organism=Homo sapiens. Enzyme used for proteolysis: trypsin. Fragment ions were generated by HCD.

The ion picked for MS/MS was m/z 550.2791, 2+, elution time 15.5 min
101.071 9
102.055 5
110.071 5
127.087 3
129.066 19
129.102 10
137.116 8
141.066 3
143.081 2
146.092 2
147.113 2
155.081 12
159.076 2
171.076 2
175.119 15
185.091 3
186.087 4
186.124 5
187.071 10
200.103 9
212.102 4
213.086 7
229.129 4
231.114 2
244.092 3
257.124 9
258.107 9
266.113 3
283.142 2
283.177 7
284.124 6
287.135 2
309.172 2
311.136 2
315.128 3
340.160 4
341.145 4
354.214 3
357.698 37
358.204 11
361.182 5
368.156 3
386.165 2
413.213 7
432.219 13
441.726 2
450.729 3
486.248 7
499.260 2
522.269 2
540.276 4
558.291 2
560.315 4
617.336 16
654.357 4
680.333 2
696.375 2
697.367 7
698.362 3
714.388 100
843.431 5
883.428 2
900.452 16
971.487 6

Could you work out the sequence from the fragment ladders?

In neutral form, the 2+ precursor at m/z 550.2791 has a mass of 1098.544 Da.

The y ladder begins at 19.018 (water plus a proton) and is read from the C-terminus:
y1 175.119: +156.101 = R
y ion 361.182: +186.063 = a gap that may be W, or A + D, or E + G (this step gives no order)
y ion 432.219: +71.037 = A
y ion 560.315: +128.096 = K
y ion 617.336: +57.021 = G
y ion 714.388: +97.052 = P
y ion 843.431: +129.043 = E
y ion 900.452: +57.021 = G
y ion 971.487: +71.035 = A
From the last y ion to the intact peptide (MH+): 128.06 = a gap that may be Q, or A + G (this step gives no order)

b series, read from the N-terminus, beginning at a proton (1.007):
b ion 129.066: +128.059 = a gap that may be Q, or A + G (this step gives no order)
b ion 200.103: +71.037 = A
b ion 257.124: +57.021 = G
b ion 386.165: +129.041 = E

Result: {128.059}AGEPGKA{186.063}R, incomplete where a mass is shown.

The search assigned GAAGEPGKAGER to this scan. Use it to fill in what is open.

GA weighs 128.059, for the gap of 128.059.
GE weighs 186.064, for the gap of 186.063.
Its calculated mass is 1098.542 Da, and the precursor gives 1098.544.

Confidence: 99%
Fragment ions: y1 (175.119), y3 (361.182), y4 (432.219), y5 (560.315), y6 (617.336), y6^2 (309.172), y7 (714.388), y7^2 (357.698), y8 (843.431), y9 (900.452), y9^2 (450.729), y10 (971.487), y10^2 (486.248), b2 (129.066), b3 (200.103), b4 (257.124), b5 (386.165), y2-NH3 (287.135), y7-H2O (696.375), y7-NH3 (697.367), y8-H2O^2 (413.213), y9-NH3 (883.428), y9-H2O^2 (441.726), b5-H2O (368.156), a2 (101.071), a4 (229.129), int(PG-CO) (127.087), int(AA) (143.081), int(PG) (155.081), int(GE-CO) (159.076), int(GK) (186.124), int(GE) (187.071), int(AGE) (258.107), int(GEP-H2O) (266.113), int(PGK) (283.177), int(GEP) (284.124), int(GEPG) (341.145), int(PGKA) (354.214), int(PGKAGE) (540.276), immonium E (102.055)